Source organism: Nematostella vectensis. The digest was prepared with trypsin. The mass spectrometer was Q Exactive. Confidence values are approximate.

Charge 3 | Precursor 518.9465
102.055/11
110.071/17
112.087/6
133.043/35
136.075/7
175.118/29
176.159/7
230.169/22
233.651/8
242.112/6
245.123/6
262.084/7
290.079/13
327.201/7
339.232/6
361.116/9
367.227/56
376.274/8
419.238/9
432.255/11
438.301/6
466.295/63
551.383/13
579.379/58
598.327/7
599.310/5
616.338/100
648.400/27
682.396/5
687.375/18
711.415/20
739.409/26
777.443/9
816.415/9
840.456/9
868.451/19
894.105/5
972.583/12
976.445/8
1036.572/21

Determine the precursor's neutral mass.
Applying (m/z − 1.00728) × 3 yields 1553.818 Da.

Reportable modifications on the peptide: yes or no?
Yes (a TMT 6/10/11-plex tag on the N-terminus and carbamidomethylation on C4).

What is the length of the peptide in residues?
Its length is 12 residues.

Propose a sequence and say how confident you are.
(tmt)-HVLC(cam)EAPSGLSR
Estimated confidence: 0.99

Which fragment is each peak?
E immonium 102.055; H immonium 110.071; R-NH3 immonium 112.087; C(cam) immonium 133.043; y1+ 175.118; cleaved tag 230.169; b2++ 233.651; int. PSG 242.112; y2-NH3+ 245.123; int. C(cam)E-CO 262.084; int. C(cam)E 290.079; a1+ 339.232; int. C(cam)EA 361.116; b1+ 367.227; y4+ 432.255; a2+ 438.301; b2+ 466.295; a3+ 551.383; b3+ 579.379; y6-H2O+ 598.327; y6-NH3+ 599.310; y6+ 616.338; y7+ 687.375; a4+ 711.415; b4+ 739.409; y8+ 816.415; a5+ 840.456; b5+ 868.451; y9+ 976.445

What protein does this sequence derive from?
Uncharacterized protein (NEMVEDRAFT_v1g13800, A7S3X9), residues 89 to 100.

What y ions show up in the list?
y1, y4, y6, y7, y8 and y9.